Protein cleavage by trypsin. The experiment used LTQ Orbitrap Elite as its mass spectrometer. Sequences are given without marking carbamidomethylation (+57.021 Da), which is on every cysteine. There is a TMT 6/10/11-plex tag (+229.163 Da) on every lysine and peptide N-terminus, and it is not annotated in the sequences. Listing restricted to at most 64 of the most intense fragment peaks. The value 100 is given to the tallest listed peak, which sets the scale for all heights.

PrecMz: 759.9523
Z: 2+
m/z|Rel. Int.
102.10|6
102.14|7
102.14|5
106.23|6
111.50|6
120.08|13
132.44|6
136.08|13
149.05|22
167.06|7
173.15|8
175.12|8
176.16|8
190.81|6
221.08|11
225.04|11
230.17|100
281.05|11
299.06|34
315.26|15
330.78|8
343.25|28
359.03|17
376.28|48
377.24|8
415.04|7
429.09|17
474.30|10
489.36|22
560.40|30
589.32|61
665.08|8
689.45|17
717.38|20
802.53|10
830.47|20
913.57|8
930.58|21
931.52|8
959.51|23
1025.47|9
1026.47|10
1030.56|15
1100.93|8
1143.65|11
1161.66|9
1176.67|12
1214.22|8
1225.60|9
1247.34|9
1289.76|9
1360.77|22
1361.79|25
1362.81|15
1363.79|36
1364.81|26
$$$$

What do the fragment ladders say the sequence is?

The uncharged mass of the precursor at m/z 759.9523 (2+) is 1517.890 Da.

y series, read from the C-terminus, starting from water plus a proton (19.018):
y1 376.28: +357.26 = K(+229.16)
y2 489.36: +113.08 = L/I
y3 560.40: +71.04 = A
y4 689.45: +129.05 = E
y5 802.53: +113.08 = L/I
y6 930.58: +128.05 = Q
Delta (MH+ - last y): 588.32 = an unassigned stretch

Stepping through the b ions from the N-terminus, beginning from a proton (1.007):
b1 343.25: +342.24 = L/I with the terminal +229.16
b2 474.30: +131.05 = M
b3 589.32: +115.02 = D
b4 717.38: +128.06 = Q
b5 830.47: +113.09 = L/I
b6 959.51: +129.04 = E
b7 1030.56: +71.05 = A
The whole peptide (MH+ - H2O) lies 470.33 above the last b ion, matching perhaps K(+229.16) + L/I (order unknown)

The spectrum matches LMDQLEALK, whose calculated mass is 1517.889 Da. These steps cannot tell L from I.

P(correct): 99%
Fragment assignments: 376.28 [y1 +K], 489.36 [y2 +L], 560.40 [y3 +A], 689.45 [y4 +E], 802.53 [y5 +L], 930.58 [y6 +Q], 1176.67 [y8 +MD], 343.25 [b1 +L], 474.30 [b2 +M], 589.32 [b3 +D], 717.38 [b4 +Q], 830.47 [b5 +L], 959.51 [b6 +E], 1030.56 [b7 +A], 315.26 [a1], 230.17 [intact tag]